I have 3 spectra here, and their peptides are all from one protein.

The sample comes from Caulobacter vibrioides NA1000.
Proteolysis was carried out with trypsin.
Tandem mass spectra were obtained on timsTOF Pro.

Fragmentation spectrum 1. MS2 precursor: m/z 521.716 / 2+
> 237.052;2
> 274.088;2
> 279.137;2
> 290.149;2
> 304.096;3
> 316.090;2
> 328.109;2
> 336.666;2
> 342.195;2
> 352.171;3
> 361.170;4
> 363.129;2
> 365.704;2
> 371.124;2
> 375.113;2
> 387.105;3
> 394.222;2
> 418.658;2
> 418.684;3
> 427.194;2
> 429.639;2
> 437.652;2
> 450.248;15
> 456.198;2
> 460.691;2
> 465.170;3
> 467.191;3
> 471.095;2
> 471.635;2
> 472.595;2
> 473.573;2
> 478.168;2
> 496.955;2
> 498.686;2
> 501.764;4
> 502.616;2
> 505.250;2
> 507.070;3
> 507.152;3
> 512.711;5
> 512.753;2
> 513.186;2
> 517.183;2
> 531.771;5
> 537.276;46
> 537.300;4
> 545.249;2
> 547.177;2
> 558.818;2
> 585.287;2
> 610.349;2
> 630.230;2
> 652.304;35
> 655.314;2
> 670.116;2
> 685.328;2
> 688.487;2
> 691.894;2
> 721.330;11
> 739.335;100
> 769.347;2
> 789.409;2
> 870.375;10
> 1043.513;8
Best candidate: DGMSDSGFAR
Probability: 0.99
Fragment ions: b3 at 304.096 | y7-18(2+) at 361.170 | y4 at 450.248 | parent-18(2+) at 512.711 | y5 at 537.276 | y6 at 652.304 | y7-18 at 721.330 | y7 at 739.335 | y8 at 870.375

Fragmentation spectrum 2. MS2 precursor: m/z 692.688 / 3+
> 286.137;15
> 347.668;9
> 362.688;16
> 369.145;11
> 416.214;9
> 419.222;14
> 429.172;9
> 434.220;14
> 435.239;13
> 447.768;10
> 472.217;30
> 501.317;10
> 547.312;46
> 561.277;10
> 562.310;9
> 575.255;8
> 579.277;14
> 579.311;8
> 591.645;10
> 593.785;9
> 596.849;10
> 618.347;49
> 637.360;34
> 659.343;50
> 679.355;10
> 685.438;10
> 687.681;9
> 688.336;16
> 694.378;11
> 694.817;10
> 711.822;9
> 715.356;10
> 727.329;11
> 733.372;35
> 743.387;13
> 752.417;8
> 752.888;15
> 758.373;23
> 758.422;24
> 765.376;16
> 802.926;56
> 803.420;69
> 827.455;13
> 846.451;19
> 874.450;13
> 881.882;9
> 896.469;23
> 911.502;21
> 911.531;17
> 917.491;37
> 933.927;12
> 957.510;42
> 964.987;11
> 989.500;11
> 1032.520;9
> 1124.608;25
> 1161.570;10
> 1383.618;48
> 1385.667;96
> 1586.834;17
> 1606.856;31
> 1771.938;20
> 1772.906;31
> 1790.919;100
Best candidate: DGLWTTEKLDALDALGTEK
Probability: 0.99
Fragment ions: b3 at 286.137 | y4-18 at 416.214 | y4 at 434.220 | b4 at 472.217 | y5 at 547.312 | y6 at 618.347 | y12(2+) at 637.360 | y7-18 at 715.356 | y7 at 733.372 | y14-18(2+) at 743.387 | b14(2+) at 765.376 | y15(2+) at 802.926 | y8 at 846.451 | y9 at 917.491 | y10 at 1032.520 | y15-18 at 1586.834 | y16-18 at 1772.906 | y16 at 1790.919

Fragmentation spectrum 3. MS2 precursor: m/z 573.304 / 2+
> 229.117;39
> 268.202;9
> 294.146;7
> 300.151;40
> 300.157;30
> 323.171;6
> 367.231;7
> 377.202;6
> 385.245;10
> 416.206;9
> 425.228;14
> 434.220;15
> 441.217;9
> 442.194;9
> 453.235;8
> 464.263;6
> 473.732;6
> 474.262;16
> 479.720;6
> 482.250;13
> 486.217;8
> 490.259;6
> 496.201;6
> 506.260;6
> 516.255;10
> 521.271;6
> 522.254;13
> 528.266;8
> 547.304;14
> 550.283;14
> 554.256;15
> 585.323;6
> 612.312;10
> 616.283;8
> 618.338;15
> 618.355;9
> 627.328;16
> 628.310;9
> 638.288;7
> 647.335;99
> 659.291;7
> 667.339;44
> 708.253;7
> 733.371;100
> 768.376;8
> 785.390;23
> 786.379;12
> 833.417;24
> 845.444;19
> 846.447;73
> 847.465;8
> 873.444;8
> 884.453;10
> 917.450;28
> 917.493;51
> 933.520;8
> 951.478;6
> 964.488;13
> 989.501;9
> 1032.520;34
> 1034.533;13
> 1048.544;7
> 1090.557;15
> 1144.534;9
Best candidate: LDALDALGTEK
Probability: 0.99
Fragment ions: b2 at 229.117 | b3 at 300.157 | y3 at 377.202 | y4 at 434.220 | b5 at 528.266 | y5 at 547.304 | y6 at 618.338 | y7 at 733.371 | y8 at 846.447 | y9 at 917.493 | y10 at 1032.520

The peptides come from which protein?
Inosine-uridine nucleoside N-ribohydrolase (CCNA_02005, A0A0H3C7Y5).

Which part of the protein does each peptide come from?
DGMSDSGFAR (84-93), DGLWTTEKLDALDALGTEK (195-213), LDALDALGTEK (203-213).

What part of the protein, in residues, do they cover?
Covered: 29 of 319 residues = 9%.